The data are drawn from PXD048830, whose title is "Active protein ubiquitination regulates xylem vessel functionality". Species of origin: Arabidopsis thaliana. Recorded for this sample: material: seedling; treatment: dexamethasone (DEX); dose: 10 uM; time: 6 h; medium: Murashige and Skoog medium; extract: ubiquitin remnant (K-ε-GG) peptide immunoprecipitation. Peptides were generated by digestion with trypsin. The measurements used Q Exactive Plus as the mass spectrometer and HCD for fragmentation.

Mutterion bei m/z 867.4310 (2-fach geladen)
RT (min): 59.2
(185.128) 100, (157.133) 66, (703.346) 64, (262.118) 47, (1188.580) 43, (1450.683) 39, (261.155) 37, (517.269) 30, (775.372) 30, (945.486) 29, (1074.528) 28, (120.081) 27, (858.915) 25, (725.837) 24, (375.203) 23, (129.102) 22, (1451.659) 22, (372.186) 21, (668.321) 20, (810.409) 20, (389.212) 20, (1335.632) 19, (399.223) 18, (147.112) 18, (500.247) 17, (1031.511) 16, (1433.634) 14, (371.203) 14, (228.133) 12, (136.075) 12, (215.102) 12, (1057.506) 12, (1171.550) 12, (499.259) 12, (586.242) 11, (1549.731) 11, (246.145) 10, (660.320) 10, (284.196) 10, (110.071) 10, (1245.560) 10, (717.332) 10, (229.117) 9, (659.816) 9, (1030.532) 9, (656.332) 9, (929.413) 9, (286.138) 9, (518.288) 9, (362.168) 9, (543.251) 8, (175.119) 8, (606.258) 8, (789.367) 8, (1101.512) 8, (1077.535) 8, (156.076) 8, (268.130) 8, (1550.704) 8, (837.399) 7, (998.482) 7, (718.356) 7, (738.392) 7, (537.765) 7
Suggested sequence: ALVDFNEK[+114.0429]WQQNK (confidence 99%)
Mods: a diglycine remnant of ubiquitin on K8; Precursor mass error: -3.4 ppm; Matched intensity: 73%; Bond coverage: 11 of 12; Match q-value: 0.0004; Order not fixed by the main ion series: A1-L2
Fragment assignments: [(120.081, "F immonium"), (129.102, "y1-H2O"), (147.112, "y1"), (157.133, "a2"), (185.128, "b2"), (215.102, "internal-VD"), (261.155, "y2"), (262.118, "internal-FN"), (284.196, "b3"), (362.168, "internal-VDF"), (371.203, "y3-H2O"), (372.186, "y3-NH3"), (389.212, "y3"), (399.223, "b4"), (499.259, "y4-H2O"), (500.247, "y4-NH3"), (517.269, "y4"), (537.765, "y7++"), (659.816, "y9-NH3++"), (660.320, "y9-NH3++ isotope"), (668.321, "y9++"), (703.346, "y5"), (725.837, "y10++"), (775.372, "y11++"), (789.367, "b7"), (858.915, "p-NH3++"), (945.486, "y6"), (1031.511, "b8"), (1057.506, "y7-NH3"), (1074.528, "y7"), (1171.550, "y8-NH3"), (1188.580, "y8"), (1335.632, "y9"), (1433.634, "y10-NH3"), (1549.731, "y11")]